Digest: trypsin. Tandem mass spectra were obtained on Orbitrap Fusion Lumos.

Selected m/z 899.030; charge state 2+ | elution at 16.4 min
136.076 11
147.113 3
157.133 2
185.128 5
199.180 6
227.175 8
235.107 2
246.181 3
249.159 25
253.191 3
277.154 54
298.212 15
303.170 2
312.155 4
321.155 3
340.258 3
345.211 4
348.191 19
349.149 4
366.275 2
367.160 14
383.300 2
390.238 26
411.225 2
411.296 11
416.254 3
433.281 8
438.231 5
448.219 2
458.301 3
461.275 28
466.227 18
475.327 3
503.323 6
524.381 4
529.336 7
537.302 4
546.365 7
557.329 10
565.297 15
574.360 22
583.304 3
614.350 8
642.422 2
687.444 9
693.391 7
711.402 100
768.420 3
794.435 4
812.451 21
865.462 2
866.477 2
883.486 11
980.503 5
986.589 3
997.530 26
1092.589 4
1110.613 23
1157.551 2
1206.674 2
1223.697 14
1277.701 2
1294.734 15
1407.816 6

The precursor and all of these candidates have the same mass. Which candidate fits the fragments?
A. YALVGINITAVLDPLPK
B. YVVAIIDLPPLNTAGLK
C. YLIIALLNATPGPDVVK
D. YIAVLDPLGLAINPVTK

C
Matches among the b and y ions: 3 for A, 1 for B, 17 for C and 3 for D.

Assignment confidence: 99%
Annotated peaks:
* 136.08 = imm Y
* 147.11 = y1
* 157.13 = IA-CO internal
* 185.13 = IA internal
* 199.18 = LI-CO internal
* 227.18 = LI internal
* 246.18 = y2
* 249.16 = a2
* 277.15 = b2
* 298.21 = IIA internal
* 312.16 = PDV internal
* 340.26 = LII internal
* 367.16 = PGPD internal
* 390.24 = b3
* 411.23 = PDVV internal
* 411.30 = LIIA internal
* 466.23 = PGPDV internal
* 475.33 = a4
* 503.32 = b4
* 546.37 = a5
* 557.33 = y5
* 565.30 = PGPDVV internal
* 574.36 = b5
* 614.35 = y6
* 687.44 = b6
* 693.39 = y7-H2O
* 711.40 = y7
* 794.44 = y8-H2O
* 812.45 = y8
* 883.49 = y9
* 980.50 = y10-NH3
* 997.53 = y10
* 1110.61 = y11
* 1206.67 = y12-NH3
* 1223.70 = y12
* 1277.70 = y13-NH3
* 1294.73 = y13
* 1407.82 = y14